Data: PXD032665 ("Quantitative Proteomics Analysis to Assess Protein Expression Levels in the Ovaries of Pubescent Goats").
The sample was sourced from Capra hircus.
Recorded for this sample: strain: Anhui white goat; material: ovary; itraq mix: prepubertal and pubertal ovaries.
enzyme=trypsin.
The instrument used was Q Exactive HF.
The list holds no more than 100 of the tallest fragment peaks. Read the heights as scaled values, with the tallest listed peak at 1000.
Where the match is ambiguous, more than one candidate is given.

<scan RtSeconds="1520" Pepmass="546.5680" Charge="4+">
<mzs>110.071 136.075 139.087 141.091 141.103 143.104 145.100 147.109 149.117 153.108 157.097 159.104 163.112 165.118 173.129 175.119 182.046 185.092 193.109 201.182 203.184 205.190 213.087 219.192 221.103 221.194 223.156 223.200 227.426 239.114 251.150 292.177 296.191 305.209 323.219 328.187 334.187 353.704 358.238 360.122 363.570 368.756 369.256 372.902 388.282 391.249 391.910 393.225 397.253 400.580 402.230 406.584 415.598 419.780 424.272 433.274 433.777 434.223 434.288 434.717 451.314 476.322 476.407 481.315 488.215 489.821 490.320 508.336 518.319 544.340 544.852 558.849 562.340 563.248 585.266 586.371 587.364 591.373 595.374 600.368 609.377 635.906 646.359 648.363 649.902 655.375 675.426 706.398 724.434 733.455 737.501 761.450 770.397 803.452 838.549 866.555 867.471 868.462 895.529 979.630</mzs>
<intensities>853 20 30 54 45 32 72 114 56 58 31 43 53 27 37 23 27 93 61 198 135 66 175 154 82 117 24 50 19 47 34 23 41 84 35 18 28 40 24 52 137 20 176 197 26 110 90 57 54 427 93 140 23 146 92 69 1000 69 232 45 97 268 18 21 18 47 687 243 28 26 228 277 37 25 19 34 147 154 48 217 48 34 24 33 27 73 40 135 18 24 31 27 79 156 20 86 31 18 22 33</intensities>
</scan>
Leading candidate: [iTRAQ8plex]-K[iTRAQ8plex]EIHTVPDM[Oxidation]GK[iTRAQ8plex] (almost certain)
Modifications: an iTRAQ 8-plex tag on the N-terminus, an iTRAQ 8-plex tag on K1, oxidation on M9 and an iTRAQ 8-plex tag on K11 | Formula: C75[13C]21H163N24[15N]3O27S | Calculated mass: 2182.2548 Da | Precursor error: -5.4 ppm | Backbone bonds with an ion: 10 of 10 | Measured neutral mass: 2182.243 Da | Residues whose order the peaks leave open: none
Annotated peaks:
110.07: Imm-H
185.09: internal-PD-28
213.09: internal-PD
221.10: internal-HT-18
223.16: internal-IH-28
239.11: internal-HT
251.15: internal-IH
296.19: y3-64^2
305.21: tag ion
328.19: y3^2
360.12: internal-PDM[Oxidation]
369.26: b1^2
372.90: b4^3
402.23: y5-64^2
406.58: b5^3
433.78: b2^2
434.22: y5^2
434.29: y1-17
451.31: y1
481.32: b3-18^2
490.32: b3^2
508.34: y2
558.85: b4^2
591.37: y3-64
600.37: b5-18^2
609.38: b5^2
649.90: b6-18^2
655.38: y3
706.40: y4-64
737.50: b1
770.40: y4
803.45: y5-64
838.55: a2
866.56: b2
979.63: b3